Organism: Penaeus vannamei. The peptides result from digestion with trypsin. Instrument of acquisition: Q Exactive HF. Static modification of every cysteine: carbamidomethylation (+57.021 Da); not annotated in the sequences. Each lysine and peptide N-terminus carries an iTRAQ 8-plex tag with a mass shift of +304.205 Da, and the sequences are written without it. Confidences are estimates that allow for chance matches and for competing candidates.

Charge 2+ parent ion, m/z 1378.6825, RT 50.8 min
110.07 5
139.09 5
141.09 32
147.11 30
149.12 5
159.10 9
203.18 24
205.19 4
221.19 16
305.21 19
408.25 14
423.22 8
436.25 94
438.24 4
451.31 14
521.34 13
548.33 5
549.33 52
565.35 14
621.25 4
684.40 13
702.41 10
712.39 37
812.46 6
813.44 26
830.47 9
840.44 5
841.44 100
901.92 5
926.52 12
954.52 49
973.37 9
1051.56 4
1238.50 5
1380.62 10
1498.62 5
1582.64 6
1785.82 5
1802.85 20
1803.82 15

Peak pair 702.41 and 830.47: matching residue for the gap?
Measured gap 128.06 versus residue mass 128.06: a match to glutamine (Q).

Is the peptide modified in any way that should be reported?
Negative.

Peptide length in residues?
18 residues long.

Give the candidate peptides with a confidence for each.
MLYELPPLDMGSCDQHNK - 99%

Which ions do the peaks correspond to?
841.44 -> b4+, 436.25 -> b1+, 549.33 -> b2+, 954.52 -> b5+, 712.39 -> b3+, 813.44 -> y4-NH3+, 1802.85 -> y13+, 408.25 -> a1+, 565.35 -> y2+, 451.31 -> y1+, 521.34 -> a2+, 684.40 -> a3+, 926.52 -> a5+, 1380.62 -> y9+, 702.41 -> y3+, 830.47 -> y4+, 812.46 -> y4-H2O+, 548.33 -> y2-NH3+, 901.92 -> y13++, 1785.82 -> y13-NH3+, 110.07 -> Imm-H, 1051.56 -> b6+

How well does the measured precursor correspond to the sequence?
The calculated m/z comes out at 1378.6869, for an error of -3.2 ppm.

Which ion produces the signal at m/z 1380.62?
m/z 1380.62 is labelled y9+, which refers to the last 9 residues (MGSCDQHNK), charge 1+.

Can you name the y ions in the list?
y1, y2, y3, y4, y9 and y13.